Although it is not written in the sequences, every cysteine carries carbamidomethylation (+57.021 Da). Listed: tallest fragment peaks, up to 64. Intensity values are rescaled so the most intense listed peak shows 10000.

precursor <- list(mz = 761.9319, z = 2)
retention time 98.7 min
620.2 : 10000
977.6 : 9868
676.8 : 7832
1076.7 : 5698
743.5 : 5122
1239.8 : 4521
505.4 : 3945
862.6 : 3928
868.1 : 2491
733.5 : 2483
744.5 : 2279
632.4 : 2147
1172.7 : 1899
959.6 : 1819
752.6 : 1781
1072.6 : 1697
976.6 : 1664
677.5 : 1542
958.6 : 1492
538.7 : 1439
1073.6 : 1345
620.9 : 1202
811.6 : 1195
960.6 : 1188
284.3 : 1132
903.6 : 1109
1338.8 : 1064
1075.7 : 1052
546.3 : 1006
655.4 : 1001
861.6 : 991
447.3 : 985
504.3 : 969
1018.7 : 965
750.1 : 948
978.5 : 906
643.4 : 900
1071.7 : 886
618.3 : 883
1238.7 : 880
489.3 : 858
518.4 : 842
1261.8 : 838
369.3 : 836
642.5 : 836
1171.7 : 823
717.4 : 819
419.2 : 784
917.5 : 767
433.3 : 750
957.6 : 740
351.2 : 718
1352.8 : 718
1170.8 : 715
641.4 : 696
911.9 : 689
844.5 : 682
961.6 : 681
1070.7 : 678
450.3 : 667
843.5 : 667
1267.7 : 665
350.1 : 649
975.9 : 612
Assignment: GIIYVDEIDK(+8.01)IAR(+10.01) (99%)
Mods: a heavy SILAC label on K10 and a heavy SILAC label on R13 | Formula: C56[13C]12H113N11[15N]6O21 | Intensity explained: 58% | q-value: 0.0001 | Source protein: ATP-dependent Clp protease ATP-binding subunit ClpX (clpX, A6QHK8) | Species: Staphylococcus aureus | Residues whose order the peaks leave open: G1-I2
Assigned peaks:
ion	m/z
b3	284.3
y3-H2O	351.2
y3	369.3
a4	419.2
b4	447.3
y8^2	489.3
y4	505.4
a5	518.4
b5	546.3
y10^2 or y5	620.2
b6-H2O	643.4
y11^2	676.8
y6	733.5
y7-H2O	844.5
y7	862.6
b8	903.6
y8-H2O	959.6
y8-H2O+i	960.6
y8	977.6
y8+i	978.5
b9	1018.7
y9	1076.7
y10	1239.8
b11	1267.7
b12	1338.8
y11	1352.8

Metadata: The sample under study is from Staphylococcus aureus subsp. aureus str. Newman. Digestion: trypsin. Peptide fragmentation: CID. Fragment m/z values are accurate only to about 0.5.